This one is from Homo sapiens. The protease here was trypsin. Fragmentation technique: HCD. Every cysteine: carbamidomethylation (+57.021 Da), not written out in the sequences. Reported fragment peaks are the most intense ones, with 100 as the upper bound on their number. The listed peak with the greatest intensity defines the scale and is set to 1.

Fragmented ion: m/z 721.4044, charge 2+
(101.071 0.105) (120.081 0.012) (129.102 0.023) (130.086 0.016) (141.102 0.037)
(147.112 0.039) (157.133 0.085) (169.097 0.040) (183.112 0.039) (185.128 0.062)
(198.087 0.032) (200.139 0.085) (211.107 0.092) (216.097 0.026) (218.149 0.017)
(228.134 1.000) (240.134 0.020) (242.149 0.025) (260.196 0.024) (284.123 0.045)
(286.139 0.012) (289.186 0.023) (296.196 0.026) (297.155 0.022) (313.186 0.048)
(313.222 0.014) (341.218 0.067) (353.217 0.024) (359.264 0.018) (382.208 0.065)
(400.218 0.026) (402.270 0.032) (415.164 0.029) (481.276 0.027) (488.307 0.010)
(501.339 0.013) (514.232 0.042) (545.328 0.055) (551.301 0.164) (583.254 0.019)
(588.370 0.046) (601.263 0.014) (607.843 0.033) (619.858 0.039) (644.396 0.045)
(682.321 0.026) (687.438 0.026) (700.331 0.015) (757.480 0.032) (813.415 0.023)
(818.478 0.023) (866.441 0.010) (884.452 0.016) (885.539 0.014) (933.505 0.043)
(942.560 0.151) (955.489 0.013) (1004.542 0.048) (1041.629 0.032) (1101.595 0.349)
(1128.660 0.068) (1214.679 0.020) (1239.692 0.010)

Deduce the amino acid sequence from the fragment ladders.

Precursor record: m/z 721.4044 | charge 2+ | neutral mass 1440.794 Da.

y ladder (C-terminus first), start = water + proton (19.018):
y1 147.112: +128.094 = K
y2 218.149: +71.037 = A
y3 289.186: +71.037 = A
y4 402.270: +113.084 = L/I
y5 501.339: +99.069 = V
y6 588.370: +87.031 = S
y7 687.438: +99.068 = V
y8 818.478: +131.040 = M
y9 933.505: +115.027 = D
y10 1004.542: +71.037 = A
y11 1101.595: +97.053 = P
y12 1214.679: +113.084 = L/I
Step from the final y ion to the whole peptide (MH+): 227.12 = maybe A + R, or L/I + N, or Q + V; order not shown

b ladder, read from the N-terminal end, beginning with a proton (1.007):
b2 228.134: +227.127 = maybe A + R, or L/I + N, or Q + V; order not shown
b3 341.218: +113.084 = L/I

Sequence with mass gaps: {227.127}LPADMVSVLAAK. L = Leu or Ile.

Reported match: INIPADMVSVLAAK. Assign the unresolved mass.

IN weighs 227.127, for the gap of 227.127.
The peptide's calculated mass is 1440.801 Da.

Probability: 99%
Peak labels: y1 (147.11), y2 (218.15), y3 (289.19), y4 (402.27), y5 (501.34), y6 (588.37), y7 (687.44), y8 (818.48), y9 (933.51), y10 (1004.54), y11 (1101.60), y11^2 (551.30), y12 (1214.68), y12^2 (607.84), b2 (228.13), b3 (341.22), y1-H2O (129.10), y1-NH3 (130.09), b2-NH3 (211.11), a2 (200.14), a3 (313.22), PA-CO internal (141.10), LA-CO internal (157.13), PA internal (169.10), LA internal (185.13), PAD internal (284.12), PADM internal (415.16), PADMV internal (514.23), PADMVS internal (601.26)